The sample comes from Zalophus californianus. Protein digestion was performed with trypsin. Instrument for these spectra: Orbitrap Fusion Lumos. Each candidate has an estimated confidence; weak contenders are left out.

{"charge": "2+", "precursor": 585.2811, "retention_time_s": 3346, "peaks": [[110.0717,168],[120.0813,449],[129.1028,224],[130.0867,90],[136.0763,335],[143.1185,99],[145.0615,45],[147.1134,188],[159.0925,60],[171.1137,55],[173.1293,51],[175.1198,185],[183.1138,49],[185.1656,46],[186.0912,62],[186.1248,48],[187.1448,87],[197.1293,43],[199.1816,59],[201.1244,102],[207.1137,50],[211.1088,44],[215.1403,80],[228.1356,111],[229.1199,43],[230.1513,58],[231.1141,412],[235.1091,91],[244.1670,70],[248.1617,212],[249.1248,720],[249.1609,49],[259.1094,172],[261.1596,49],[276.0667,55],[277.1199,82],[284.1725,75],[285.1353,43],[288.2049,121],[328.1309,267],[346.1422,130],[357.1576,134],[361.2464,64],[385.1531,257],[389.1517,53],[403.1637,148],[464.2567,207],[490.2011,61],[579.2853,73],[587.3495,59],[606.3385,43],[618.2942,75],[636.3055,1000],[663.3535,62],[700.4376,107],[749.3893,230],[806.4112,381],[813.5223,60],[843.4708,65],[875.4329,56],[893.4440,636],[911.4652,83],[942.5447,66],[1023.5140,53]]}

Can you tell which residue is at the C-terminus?
Lysine (K).

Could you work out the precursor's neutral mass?
1168.548 Da, i.e. (m/z − 1.00728) × 2.

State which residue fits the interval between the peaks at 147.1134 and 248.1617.
Gap: 101.0483 | Match: threonine (T) | Residue mass: 101.0477

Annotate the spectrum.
[(147.1134, "y1"), (248.1617, "y2"), (361.2464, "y3"), (464.2567, "y4"), (579.2853, "y5"), (636.3055, "y6"), (749.3893, "y7"), (806.4112, "y8"), (893.4440, "y9"), (277.1199, "b2"), (129.1028, "y1-H2O"), (130.0867, "y1-NH3"), (230.1513, "y2-H2O"), (618.2942, "y6-H2O"), (875.4329, "y9-H2O"), (259.1094, "b2-H2O"), (346.1422, "b3-H2O"), (403.1637, "b4-H2O"), (249.1248, "a2"), (143.1185, "int GL-CO"), (145.0615, "int SG"), (171.1137, "int GL"), (187.1448, "int LT-CO"), (197.1293, "int LT-H2O"), (207.1137, "int FS-CO"), (215.1403, "int LT"), (228.1356, "int GLG"), (235.1091, "int FS"), (276.0667, "int GDC"), (389.1517, "int LGDC"), (120.0813, "imm(F)")]

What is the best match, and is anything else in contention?
* EFSGLGDCLTK (secure, 99%)

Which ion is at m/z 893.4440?
Ion: y9. m/z: 893.4440. Corresponds to the last 9 residues (SGLGDCLTK), charge 1+.

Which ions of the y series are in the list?
y1, y2, y3, y4, y5, y6, y7, y8 and y9.

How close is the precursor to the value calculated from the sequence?
+3.6 ppm, based on a calculated m/z of 585.2790.